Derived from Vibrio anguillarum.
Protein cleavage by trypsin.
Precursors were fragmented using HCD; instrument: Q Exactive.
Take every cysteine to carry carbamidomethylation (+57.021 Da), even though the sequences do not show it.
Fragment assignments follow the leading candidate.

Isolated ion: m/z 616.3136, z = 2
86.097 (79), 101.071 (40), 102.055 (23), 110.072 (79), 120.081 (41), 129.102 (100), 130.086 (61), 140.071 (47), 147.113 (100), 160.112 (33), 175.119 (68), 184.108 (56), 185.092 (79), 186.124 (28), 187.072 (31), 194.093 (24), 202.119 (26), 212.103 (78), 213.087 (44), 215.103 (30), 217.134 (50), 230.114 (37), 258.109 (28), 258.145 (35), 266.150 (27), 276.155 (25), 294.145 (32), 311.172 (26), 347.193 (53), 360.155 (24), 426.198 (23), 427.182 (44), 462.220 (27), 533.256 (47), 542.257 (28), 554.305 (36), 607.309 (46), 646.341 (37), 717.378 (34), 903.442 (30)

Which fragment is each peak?
147.11 = y1, 276.16 = y2, 347.19 = y3, 462.22 = y4, 533.26 = y5, 646.34 = y6, 717.38 = y7, 903.44 = y9, 230.11 = b2, 129.10 = y1-H2O, 130.09 = y1-NH3, 258.15 = y2-H2O, 212.10 = b2-H2O, 213.09 = b2-NH3, 311.17 = b3-H2O, 426.20 = b4-H2O, 427.18 = b4-NH3, 101.07 = a1, 202.12 = a2, 607.31 = parent-H2O++, 187.07 = int DA, 215.10 = int VD, 258.11 = int DAA, 86.10 = L/I immonium, 102.06 = E immonium

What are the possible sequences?
QTVDAALADAEK
Posterior probability: 99%